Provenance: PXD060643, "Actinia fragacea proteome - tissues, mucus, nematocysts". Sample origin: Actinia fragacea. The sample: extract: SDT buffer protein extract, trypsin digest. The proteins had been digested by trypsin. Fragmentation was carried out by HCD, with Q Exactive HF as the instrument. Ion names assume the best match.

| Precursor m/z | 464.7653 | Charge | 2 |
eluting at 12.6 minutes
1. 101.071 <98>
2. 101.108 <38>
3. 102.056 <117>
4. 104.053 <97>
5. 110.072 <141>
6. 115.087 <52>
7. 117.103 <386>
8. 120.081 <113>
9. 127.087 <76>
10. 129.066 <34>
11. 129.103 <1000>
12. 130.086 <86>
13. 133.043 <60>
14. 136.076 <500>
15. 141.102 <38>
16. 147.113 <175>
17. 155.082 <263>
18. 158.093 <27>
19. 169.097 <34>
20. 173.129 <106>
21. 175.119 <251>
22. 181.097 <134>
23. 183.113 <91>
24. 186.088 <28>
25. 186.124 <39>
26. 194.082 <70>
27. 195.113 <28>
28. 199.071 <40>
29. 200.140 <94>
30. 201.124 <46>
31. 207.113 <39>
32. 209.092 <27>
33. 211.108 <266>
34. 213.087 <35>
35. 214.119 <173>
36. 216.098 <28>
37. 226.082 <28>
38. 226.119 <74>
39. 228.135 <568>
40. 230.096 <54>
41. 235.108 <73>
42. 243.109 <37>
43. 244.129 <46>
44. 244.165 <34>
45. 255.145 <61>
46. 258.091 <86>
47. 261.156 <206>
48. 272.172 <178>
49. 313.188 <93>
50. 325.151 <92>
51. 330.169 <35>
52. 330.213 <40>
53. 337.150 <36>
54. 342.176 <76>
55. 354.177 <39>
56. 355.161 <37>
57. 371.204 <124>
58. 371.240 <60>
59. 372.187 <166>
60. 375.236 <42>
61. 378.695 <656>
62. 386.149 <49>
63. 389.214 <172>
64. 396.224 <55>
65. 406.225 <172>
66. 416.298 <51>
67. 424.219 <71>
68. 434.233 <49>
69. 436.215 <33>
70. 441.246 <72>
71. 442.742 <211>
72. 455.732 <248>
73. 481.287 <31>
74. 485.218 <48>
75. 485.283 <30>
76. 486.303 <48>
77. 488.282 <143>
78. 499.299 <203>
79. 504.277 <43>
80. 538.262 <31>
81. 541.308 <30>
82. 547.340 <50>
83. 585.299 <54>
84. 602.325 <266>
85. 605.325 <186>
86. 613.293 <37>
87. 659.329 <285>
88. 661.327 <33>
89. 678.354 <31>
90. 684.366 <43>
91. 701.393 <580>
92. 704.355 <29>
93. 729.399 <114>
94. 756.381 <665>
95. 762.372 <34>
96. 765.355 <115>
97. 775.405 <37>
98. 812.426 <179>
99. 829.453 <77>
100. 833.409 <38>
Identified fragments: 101.071 -> imm(Q), 101.108 -> imm(K), 129.103 -> y1-H2O, 130.086 -> y1-NH3, 147.113 -> y1, 200.140 -> a2, 211.108 -> b2-NH3, 228.135 -> b2, 244.129 -> y2-NH3, 261.156 -> y2, 313.188 -> internal-VNV, 342.176 -> internal-QVN, 371.204 -> y3-H2O, 372.187 -> y3-NH3, 389.214 -> y3, 424.219 -> b4-NH3, 441.246 -> b4, 488.282 -> y4, 585.299 -> y5-NH3, 602.325 -> y5, 684.366 -> y6-NH3, 701.393 -> y6, 812.426 -> y7-NH3, 829.453 -> y7
Candidates, best first:
1. VQVNVQNK	99%
Modified residues: none | Formula: C39H69N13O13 | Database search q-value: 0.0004